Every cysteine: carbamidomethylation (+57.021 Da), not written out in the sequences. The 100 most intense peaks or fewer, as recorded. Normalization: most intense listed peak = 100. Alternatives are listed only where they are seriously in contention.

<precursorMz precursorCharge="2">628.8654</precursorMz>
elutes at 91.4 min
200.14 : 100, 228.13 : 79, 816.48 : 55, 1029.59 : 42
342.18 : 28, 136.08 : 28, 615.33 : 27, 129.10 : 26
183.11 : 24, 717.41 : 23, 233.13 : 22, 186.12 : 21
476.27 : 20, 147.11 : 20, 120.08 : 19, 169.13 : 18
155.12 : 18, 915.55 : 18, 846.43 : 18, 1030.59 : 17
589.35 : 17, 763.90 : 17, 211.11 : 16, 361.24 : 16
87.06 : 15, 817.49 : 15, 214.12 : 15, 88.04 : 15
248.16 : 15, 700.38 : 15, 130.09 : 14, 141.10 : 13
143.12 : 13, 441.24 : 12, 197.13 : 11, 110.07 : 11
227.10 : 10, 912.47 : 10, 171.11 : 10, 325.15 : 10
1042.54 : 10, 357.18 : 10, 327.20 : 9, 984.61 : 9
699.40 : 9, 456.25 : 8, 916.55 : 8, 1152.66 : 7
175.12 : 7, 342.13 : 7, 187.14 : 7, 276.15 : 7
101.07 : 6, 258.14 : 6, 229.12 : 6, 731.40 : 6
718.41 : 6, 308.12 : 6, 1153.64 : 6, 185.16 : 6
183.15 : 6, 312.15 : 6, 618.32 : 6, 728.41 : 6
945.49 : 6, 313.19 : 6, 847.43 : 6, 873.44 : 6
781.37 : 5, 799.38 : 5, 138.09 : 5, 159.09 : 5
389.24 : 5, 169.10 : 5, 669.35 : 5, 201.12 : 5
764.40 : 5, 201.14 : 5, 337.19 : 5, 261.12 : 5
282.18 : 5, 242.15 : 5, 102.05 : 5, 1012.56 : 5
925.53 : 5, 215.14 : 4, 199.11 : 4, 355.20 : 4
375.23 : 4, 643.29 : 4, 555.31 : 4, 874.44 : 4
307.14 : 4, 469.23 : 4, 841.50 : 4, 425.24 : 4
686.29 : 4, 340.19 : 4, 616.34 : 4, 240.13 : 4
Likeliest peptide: NLNVVQLDLTK (very high)
Elemental formula: C55H97N15O18
Calculated monoisotopic mass: 1255.7136 Da
Precursor mass error: +2.1 ppm
Species: Mytilus edulis
Order not fixed by the main ion series: N1-L2
Fragment matches: 87.06 is a1 | 88.04 is immonium D | 101.07 is immonium Q | 129.10 is y1-H2O | 130.09 is y1-NH3 | 147.11 is y1 | 186.12 is NV-CO internal | 187.14 is LT-CO internal | 200.14 is a2 | 201.12 is LD-CO internal | 201.14 is a2 iso1 | 211.11 is b2-NH3 | 214.12 is NV internal | 215.14 is LT internal | 228.13 is b2 | 229.12 is LD internal | 242.15 is QL internal | 248.16 is y2 | 313.19 is NVV internal | 325.15 is b3-NH3 | 327.20 is LNV internal | 342.18 is b3 | 357.18 is QLD internal | 361.24 is y3 | 441.24 is b4 | 456.25 is VQLD internal | 476.27 is y4 | 589.35 is y5 | 699.40 is y6-H2O | 700.38 is y6-NH3 | 717.41 is y6 | 718.41 is y6 iso1 | 816.48 is y7 | 817.49 is y7 iso1 | 915.55 is y8 | 916.55 is y8 iso1 | 1012.56 is y9-NH3 | 1029.59 is y9 | 1030.59 is y9 iso1
Another precursor seems to contribute: VPYPEDSEKLIPEIEK, 3+, precursor 629.33. Ions: 197.13 is b2 | 276.15 is y2 | 389.24 is y3 | 615.33 is y5 | 728.41 is y6 | 841.50 is y7

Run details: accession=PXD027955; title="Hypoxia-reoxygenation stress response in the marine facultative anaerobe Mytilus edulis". The origin of the sample is Mytilus edulis. Sample details: material: digestive gland mitochondria; extract: phosphoprotein enrichment; treatment: hypoxia-reoxygenation (10 min anoxia, 15 min reoxygenation). Protein cleavage by trypsin. Run on Q Exactive.